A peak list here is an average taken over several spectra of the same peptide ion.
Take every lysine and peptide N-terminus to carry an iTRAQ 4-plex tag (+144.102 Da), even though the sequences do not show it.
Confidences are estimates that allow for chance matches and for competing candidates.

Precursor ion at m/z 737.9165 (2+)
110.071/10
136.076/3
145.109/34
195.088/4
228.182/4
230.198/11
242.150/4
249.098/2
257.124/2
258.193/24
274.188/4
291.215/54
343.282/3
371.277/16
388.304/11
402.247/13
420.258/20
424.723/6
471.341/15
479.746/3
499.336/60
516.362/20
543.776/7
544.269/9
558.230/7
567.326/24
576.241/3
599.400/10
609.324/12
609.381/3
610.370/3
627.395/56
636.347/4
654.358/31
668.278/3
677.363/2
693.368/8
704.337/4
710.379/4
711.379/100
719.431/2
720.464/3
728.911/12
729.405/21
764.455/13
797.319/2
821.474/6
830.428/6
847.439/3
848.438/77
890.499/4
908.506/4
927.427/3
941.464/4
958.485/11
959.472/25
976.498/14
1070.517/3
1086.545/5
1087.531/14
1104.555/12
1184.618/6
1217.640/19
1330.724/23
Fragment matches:
- 291.22: y1 +K
- 420.26: y2 +E
- 567.33: y3 +F
- 654.36: y4 +S
- 711.38: y5 +G
- 848.44: y6 +H
- 424.72: y6²⁺
- 976.50: y7 +Q
- 1104.56: y8 +Q
- 1217.64: y9 +L
- 609.32: y9²⁺
- 258.19: b1 +L
- 371.28: b2 +L
- 499.34: b3 +Q
- 627.40: b4 +Q
- 764.46: b5 +H
- 821.47: b6 +G
- 908.51: b7 +S
- 1184.62: b9 +FE
- 274.19: y1-NH3
- 402.25: y2-H2O
- 636.35: y4-H2O
- 693.37: y5-H2O
- 830.43: y6-H2O
- 958.49: y7-H2O
- 959.47: y7-NH3
- 479.75: y7-H2O²⁺
- 1086.55: y8-H2O
- 1087.53: y8-NH3
- 543.78: y8-H2O²⁺
- 544.27: y8-NH3²⁺
- 609.38: b4-H2O
- 610.37: b4-NH3
- 890.50: b7-H2O
- 230.20: a1
- 343.28: a2
- 471.34: a3
- 599.40: a4
- 728.91: prec-H2O²⁺
- 729.41: prec-NH3²⁺
- 195.09: HG internal
- 242.15: LQ internal
- 257.12: QQ internal
- 110.07: H immonium
- 145.11: tag ion
Peptide candidates:
1. LLQQHGSFEK | 99%
Modifications: only the fixed ones | Chemical formula: C61[13C]6H107N17[15N]2O18 | Calculated mass: 1473.8183 Da | Explained intensity: 88% | Stretches of unproven order: none

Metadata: Species of origin: Plasmodium falciparum. MS2 fragmentation method: HCD.